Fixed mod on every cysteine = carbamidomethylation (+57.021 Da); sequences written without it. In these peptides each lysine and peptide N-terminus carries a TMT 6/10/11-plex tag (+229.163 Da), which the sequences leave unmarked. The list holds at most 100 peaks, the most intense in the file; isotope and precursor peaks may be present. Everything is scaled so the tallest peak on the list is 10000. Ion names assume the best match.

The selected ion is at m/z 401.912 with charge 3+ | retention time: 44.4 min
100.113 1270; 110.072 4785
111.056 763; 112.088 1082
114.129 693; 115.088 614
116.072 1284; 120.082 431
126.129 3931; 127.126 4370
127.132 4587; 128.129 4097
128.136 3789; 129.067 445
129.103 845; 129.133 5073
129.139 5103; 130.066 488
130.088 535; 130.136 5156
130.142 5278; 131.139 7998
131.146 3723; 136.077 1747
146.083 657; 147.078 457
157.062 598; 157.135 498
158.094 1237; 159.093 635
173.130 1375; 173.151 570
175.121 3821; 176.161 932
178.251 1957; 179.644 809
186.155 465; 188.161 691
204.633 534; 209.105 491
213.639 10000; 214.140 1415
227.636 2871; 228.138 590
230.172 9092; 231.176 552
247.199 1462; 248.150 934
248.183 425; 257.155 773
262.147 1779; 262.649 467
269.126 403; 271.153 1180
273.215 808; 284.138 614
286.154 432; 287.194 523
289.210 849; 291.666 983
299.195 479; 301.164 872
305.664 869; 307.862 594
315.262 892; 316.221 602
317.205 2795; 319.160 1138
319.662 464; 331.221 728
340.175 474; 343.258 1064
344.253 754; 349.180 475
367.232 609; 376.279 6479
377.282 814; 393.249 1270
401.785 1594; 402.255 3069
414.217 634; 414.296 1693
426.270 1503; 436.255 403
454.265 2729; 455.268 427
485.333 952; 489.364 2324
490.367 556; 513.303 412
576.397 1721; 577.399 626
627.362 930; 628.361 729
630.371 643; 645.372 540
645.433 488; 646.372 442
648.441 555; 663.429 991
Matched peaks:
- 376.279: y1 +K
- 489.364: y2 +L
- 576.397: y3 +S
- 663.429: y4 +S
- 317.205: b1 +S
- 454.265: b2 +H
- 227.636: b2²⁺
- 271.153: b3²⁺ +S
- 436.255: b2-H2O
- 262.147: b3-H2O²⁺
- 305.664: b4-H2O²⁺
- 349.180: b5-H2O²⁺
- 289.210: a1
- 426.270: a2
- 513.303: a3
- 110.072: H immonium
- 230.172: cleaved tag
- 126.129: reporter ion
- 127.126: reporter ion
- 127.132: reporter ion
- 128.129: reporter ion
- 128.136: reporter ion
- 129.133: reporter ion
- 129.139: reporter ion
- 130.136: reporter ion
- 130.142: reporter ion
- 131.139: reporter ion
- 131.146: reporter ion
- 228.138: b2²⁺ isotope
- 231.176: cleaved tag isotope
- 262.649: b3-H2O²⁺ isotope
- 377.282: y1 isotope
- 455.268: b2 isotope
- 490.367: y2 isotope
- 577.399: y3 isotope
Sequence: SHSSSLK
Probability: 99%
Also possible: none
Modified residues: only the fixed ones
Elemental formula: C46[13C]8H92N12[15N]2O16
Calculated monoisotopic mass: 1202.7025 Da
Intensity explained: 60%
Species: Desulfitobacterium hafniense
Observed mass: 1202.714 Da

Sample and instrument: Sample origin: Desulfitobacterium hafniense DCB-2. Digestion was done with trypsin. Fragmentation: HCD; instrument: Orbitrap Fusion Lumos.